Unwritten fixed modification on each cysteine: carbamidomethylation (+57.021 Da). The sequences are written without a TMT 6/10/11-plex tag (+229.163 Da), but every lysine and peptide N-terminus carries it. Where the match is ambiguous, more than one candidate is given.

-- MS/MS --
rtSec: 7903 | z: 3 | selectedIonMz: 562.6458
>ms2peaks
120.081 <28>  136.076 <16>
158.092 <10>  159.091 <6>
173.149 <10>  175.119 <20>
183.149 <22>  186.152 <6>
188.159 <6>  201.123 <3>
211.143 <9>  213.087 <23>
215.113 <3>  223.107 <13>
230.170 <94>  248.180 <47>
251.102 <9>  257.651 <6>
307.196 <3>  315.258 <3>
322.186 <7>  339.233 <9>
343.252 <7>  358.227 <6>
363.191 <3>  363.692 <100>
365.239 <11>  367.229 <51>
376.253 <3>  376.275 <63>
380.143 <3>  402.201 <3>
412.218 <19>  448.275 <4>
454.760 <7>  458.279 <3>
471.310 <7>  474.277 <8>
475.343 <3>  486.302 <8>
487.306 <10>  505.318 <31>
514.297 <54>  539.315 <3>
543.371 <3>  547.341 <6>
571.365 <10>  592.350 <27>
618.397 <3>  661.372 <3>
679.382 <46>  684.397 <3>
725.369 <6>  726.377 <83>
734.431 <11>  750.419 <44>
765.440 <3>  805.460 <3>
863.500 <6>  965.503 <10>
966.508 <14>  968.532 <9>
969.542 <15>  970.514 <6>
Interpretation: HFPDPLASSEK, 99%
Modified residues: only the fixed ones
Elemental formula: C71[13C]8H122N16[15N]2O22
Calculated monoisotopic mass: 1684.9190 Da
Error: -2.0 ppm
Intensity explained: 69%
Bonds covered: 9 of 10
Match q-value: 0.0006
Protein: Protein Niban 1 (NIBAN1, Q9BZQ8)
Location: 139-149
Organism: Homo sapiens
Fragment ions: 376.275 = y1; 505.318 = y2; 592.350 = y3; 679.382 = y4; 750.419 = y5; 863.500 = y6; 367.229 = b1; 514.297 = b2; 257.651 = b2^2+; 726.377 = b4; 363.692 = b4^2+; 412.218 = b5^2+; 487.306 = y2-H2O; 661.372 = y4-H2O; 339.233 = a1; 486.302 = a2; 183.149 = int(PL-CO); 211.143 = int(PL); 213.087 = int(PD); 120.081 = imm F; 230.170 = tag ion

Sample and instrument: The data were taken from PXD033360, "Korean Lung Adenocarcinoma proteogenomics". Organism: Homo sapiens. Conditions of this sample: material: lung tissue; clinical group: never-smoker lung adenocarcinoma without EGFR or ALK alteration; extract: tryptic peptides, high-pH reversed-phase fraction, global proteome; fraction: 18. The protease here was trypsin. Peptides were fragmented with HCD and the spectra were recorded on Q Exactive.